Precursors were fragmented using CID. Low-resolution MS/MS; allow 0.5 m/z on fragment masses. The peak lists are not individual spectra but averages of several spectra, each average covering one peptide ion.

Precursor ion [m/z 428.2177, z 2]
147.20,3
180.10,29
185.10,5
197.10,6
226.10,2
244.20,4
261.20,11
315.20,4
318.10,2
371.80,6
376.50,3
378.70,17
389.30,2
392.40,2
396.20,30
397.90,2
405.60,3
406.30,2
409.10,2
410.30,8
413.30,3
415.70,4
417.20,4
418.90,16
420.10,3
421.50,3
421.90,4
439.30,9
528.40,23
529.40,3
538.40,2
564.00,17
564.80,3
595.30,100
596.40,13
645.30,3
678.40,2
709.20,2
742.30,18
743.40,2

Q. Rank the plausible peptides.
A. LM[Oxidation]GVYEK
Match probability: 99%

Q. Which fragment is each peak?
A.
147.20  y1
261.20  b2
318.10  b3
371.80  y6^2
417.20  b4
439.30  y3
538.40  y4
595.30  y5
596.40  y5 13C
709.20  b6
742.30  y6
743.40  y6 13C

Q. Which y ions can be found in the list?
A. y1, y3, y4, y5 and y6.

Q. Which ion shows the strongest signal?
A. m/z 595.30: y5, the last 5 residues (GVYEK), charge 1+.